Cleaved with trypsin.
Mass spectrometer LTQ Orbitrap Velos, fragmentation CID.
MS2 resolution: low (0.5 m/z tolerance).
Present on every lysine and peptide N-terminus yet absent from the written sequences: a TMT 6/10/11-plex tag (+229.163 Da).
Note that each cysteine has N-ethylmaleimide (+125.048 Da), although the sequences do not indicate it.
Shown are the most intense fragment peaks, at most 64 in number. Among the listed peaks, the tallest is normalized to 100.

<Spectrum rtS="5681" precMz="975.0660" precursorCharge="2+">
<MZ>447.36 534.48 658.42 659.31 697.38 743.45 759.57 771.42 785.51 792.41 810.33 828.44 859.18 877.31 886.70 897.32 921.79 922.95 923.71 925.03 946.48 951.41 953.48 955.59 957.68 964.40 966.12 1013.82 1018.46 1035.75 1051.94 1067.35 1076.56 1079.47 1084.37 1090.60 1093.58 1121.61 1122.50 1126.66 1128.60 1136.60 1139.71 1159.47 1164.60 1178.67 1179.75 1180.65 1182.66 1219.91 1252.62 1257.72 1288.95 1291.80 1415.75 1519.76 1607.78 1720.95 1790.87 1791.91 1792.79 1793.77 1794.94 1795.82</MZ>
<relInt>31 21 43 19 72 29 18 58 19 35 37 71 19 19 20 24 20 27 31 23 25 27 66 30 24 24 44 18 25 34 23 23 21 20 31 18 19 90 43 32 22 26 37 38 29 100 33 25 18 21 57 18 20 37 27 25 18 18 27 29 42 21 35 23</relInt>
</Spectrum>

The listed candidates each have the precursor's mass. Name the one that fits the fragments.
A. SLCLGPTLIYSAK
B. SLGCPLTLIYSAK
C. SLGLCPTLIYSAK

A, namely SLCLGPTLIYSAK. Matched b and y ions by option: 16 for A, 10 for B and 12 for C.

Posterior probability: 99%
Labelled peaks: 447.36 = y2 | 534.48 = y3 | 658.42 = b3 | 659.31 = b3 isotope | 697.38 = y4 | 743.45 = a4 | 771.42 = b4 | 810.33 = y5 or b5-18 | 828.44 = b5 | 923.71 = y6 | 966.12 = parent-18^2+ | 1121.61 = y8 | 1122.50 = y8 isotope | 1139.71 = b8 | 1178.67 = y9 | 1179.75 = y9 isotope | 1252.62 = b9 | 1291.80 = y10 | 1415.75 = b10 | 1519.76 = y11